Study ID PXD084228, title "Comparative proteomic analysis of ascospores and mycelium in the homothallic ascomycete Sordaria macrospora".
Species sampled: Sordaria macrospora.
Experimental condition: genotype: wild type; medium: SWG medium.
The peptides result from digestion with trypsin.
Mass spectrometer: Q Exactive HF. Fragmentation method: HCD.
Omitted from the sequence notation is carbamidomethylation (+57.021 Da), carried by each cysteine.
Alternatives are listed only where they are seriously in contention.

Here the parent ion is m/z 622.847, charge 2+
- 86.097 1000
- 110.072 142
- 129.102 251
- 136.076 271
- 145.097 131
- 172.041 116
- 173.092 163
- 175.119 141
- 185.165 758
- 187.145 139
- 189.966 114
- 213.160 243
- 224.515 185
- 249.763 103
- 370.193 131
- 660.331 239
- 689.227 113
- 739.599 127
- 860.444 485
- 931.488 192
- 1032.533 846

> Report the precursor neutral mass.
1243.679 Da, found by subtracting 1.00728 from the m/z and multiplying the difference by 2.

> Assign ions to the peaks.
175.119	y1+ +R
660.331	y5+
860.444	y7+ +SL
931.488	y8+ +A
1032.533	y9+ +T
213.160	b2+ +LV
185.165	a2+
145.097	internal-TA-CO
173.092	internal-TA
86.097	imm(L/I)

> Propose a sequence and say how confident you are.
- LVTASLEELNR, very strong, 99%

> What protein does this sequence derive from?
Small ribosomal subunit protein uS8m (SMACR_00498, A0A8S9A391), residues 104 to 114.

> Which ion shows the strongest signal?
The ion observed at m/z 86.097 is imm(L/I). It represents the immonium ion of leucine or isoleucine.

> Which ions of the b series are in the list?
b2.